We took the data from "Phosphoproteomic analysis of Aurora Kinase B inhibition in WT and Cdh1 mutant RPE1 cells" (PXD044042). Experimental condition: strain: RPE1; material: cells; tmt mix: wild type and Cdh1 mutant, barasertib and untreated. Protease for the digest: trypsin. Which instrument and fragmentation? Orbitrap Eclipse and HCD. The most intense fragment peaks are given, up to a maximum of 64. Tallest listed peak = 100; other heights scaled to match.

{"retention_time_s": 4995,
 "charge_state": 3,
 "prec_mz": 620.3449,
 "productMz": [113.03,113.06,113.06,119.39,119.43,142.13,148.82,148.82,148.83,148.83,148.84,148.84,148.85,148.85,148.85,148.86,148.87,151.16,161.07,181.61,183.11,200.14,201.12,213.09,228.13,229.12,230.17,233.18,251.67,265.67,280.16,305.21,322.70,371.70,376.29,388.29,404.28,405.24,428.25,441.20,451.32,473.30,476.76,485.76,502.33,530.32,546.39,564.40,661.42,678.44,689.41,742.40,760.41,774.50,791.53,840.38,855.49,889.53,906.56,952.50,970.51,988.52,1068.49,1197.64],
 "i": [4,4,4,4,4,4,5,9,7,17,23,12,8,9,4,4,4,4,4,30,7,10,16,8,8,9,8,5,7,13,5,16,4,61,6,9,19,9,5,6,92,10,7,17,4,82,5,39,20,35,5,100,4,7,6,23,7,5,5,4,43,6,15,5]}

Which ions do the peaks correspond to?
451.32,y1 +K[+304.2071]
564.40,y2 +L
678.44,y3 +N
791.53,y4 +L
906.56,y5 +D
404.28,b1 +[+304.2071]-V
840.38,b5
1068.49,b7 +LD
546.39,y2-H2O
661.42,y3-NH3
774.50,y4-NH3
889.53,y5-NH3
473.30,b2-H3PO4
530.32,b3-H3PO4
742.40,b5-H3PO4
855.49,b6-H3PO4
970.51,b7-H3PO4
1197.64,b9-H3PO4
376.29,a1
200.14,int. LN-CO
201.12,int. DL-CO
213.09,int. PD
228.13,int. LN
229.12,int. DL
441.20,int. PDLD
305.21,tag ion

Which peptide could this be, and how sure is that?
[+304.2071]-VS[+79.9663]GPDLDLNLK[+304.2071]
Conf.: 0.99
Runners-up: none close

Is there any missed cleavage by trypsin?
Missed sites: 0.

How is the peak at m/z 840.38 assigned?
The ion observed at m/z 840.38 is b5. It represents the first 5 residues (VSGPD), charge 1+.

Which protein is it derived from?
Neuroblast differentiation-associated protein AHNAK (AHNAK, Q09666), residues 5297 to 5307.